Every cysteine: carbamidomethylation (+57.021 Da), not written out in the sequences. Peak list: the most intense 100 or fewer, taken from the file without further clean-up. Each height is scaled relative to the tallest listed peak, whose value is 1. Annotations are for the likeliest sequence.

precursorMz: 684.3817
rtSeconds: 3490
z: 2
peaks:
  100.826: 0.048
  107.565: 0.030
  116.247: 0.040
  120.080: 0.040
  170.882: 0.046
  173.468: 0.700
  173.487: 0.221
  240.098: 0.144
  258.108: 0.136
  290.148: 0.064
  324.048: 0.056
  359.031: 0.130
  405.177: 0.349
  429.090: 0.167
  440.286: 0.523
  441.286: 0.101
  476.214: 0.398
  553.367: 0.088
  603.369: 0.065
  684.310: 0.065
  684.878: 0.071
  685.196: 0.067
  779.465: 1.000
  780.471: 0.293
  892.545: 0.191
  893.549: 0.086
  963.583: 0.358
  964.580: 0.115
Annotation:
| m/z | ion |
|---|---|
| 440.286 | y4 |
| 553.367 | y5 |
| 779.465 | y7 |
| 892.545 | y8 |
| 963.583 | y9 |
| 258.108 | b3 |
| 405.177 | b4 |
| 476.214 | b5 |
| 240.098 | b3-H2O |
| 120.080 | immonium F |
| 441.286 | y4 isotope |
| 780.471 | y7 isotope |
| 893.549 | y8 isotope |
| 964.580 | y9 isotope |
Top hit: (ac)-ASGFALPELPPVK
Confidence: high, 99%
Other candidates: none close
Mods: acetylation on the N-terminus | Theoretical neutral mass: 1366.7497 Da | Mass error: -0.6 ppm | Backbone bonds with an ion: 6 of 12 | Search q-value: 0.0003 | Protein's organism: Schizosaccharomyces japonicus | Observed mass: 1366.749 Da | Order taken from the database: A1-G3, P7-E8, P10-K13

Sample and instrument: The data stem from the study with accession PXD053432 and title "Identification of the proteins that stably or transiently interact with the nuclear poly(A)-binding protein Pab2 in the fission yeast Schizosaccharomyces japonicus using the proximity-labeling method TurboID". Species: Schizosaccharomyces japonicus. Experimental condition: material: vegetative cells; genotype: Pab2-TurboID fusion; treatment: bait: Pab2-TurboID proximity labeling; extract: streptavidin enrichment of biotinylated proteins. Digest: trypsin. How were the spectra acquired? On Orbitrap Fusion, using HCD.